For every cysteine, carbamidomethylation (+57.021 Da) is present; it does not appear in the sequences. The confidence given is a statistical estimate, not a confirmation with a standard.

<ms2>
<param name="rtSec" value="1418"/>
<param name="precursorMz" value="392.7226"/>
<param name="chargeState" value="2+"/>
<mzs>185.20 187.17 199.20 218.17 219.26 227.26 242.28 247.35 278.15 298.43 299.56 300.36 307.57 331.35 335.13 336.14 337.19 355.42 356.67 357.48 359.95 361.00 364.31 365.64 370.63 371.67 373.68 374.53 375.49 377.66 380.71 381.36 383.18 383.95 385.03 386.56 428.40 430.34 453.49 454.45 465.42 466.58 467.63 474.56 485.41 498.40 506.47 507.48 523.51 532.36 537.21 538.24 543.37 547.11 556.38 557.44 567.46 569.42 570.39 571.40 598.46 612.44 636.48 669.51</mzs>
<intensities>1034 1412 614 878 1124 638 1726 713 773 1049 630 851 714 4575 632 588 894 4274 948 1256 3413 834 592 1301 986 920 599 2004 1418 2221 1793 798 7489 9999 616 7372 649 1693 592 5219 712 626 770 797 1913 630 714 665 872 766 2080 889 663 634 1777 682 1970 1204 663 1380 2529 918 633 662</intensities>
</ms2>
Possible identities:
1. CGLVIGR(+10.01)	95%
Modifications: a heavy SILAC label on R7
Chemical formula: C26[13C]6H59N7[15N]4O9S
Theoretical neutral mass: 783.4301 Da
Error: +0.7 ppm
Cleavages seen: 5 of 6
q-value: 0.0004
From protein: Far upstream element-binding protein 2 (KHSRP, Q92945)
Measured neutral mass: 783.431 Da
Fragment assignments:
mz,ion
185.20,y1
218.17,b2
242.28,y2
331.35,b3
355.42,y3
383.95,parent-18(2+)
430.34,b4
454.45,y4
543.37,b5
567.46,y5

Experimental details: The sample was sourced from Homo sapiens. Sample conditions: strain: HCT116; material: cells; treatment: anti-FLAG immunoprecipitation (iChIP of p16INK4A locus). The protease here was trypsin. Setup: LTQ Orbitrap Velos, CID. Fragments were measured at unit resolution, so match them within 0.5 m/z.